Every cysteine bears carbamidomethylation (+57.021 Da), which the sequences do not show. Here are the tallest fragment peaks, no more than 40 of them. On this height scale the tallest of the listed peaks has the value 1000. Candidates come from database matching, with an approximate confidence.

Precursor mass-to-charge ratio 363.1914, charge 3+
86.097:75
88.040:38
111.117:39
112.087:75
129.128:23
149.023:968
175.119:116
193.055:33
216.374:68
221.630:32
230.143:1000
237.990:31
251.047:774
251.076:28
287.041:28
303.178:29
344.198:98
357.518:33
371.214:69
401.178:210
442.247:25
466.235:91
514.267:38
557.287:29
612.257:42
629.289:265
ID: REDLDAGRR (confident, 99%)
Mods: none
Formula: C42H74N18O16
Precursor mass error: -0.6 ppm
Cleavages seen: 5 of 8
Protein: ABC transporter (FRAAL4153, Q0RI76)
Neutral mass: 1086.552 Da
What each peak is:
86.097:75 immonium L/I
88.040:38 immonium D
111.117:39 ?
112.087:75 immonium R-NH3
129.128:23 ?
149.023:968 ?
175.119:116 y1
193.055:33 ?
216.374:68 ?
221.630:32 y4-NH3++
230.143:1000 y4++
237.990:31 ?
251.047:774 ?
251.076:28 ?
287.041:28 ?
303.178:29 ?
344.198:98 y6++
357.518:33 p-NH3+++
371.214:69 y3-NH3
401.178:210 b3
442.247:25 y4-NH3
466.235:91 y8++
514.267:38 b4
557.287:29 ?
612.257:42 b5-NH3
629.289:265 b5

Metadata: Origin (species): Frankia alni ACN14a. The sample: strain: ACN14a. Proteins were cut into peptides with trypsin. Instrument: Q Exactive.